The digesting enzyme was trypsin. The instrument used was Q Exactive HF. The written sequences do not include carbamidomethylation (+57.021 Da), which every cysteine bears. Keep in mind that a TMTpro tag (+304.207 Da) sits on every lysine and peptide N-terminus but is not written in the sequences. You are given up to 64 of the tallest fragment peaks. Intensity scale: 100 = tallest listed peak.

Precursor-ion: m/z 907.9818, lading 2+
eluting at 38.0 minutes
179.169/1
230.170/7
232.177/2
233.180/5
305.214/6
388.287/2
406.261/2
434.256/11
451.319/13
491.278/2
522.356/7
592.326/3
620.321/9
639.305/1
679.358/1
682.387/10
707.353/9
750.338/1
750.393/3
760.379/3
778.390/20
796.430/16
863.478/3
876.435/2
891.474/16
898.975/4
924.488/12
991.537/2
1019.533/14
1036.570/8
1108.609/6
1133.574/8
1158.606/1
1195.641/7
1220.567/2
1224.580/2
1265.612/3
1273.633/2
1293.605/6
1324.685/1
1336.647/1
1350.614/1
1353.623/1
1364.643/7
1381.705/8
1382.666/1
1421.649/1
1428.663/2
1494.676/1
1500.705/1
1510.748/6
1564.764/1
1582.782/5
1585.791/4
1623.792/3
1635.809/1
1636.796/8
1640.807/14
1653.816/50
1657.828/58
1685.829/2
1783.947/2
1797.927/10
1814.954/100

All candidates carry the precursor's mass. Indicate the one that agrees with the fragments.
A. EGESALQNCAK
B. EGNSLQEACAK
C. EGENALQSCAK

Answer A: EGESALQNCAK.

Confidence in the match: 0.99
Assignments: 305.214 tag ion, 406.261 a1, 434.256 b1, 451.319 y1, 491.278 b2, 522.356 y2, 592.326 a3, 620.321 b3, 679.358 a4, 682.387 y3, 707.353 b4, 750.393 a5, 760.379 b5-18, 778.390 b5, 796.430 y4, 863.478 a6, 891.474 b6, 898.975 p-18(2+), 924.488 y5, 991.537 a7, 1019.533 b7, 1108.609 y7, 1133.574 b8, 1195.641 y8, 1265.612 a9, 1293.605 b9, 1324.685 y9, 1336.647 a10, 1364.643 b10, 1381.705 y10, 1814.954 p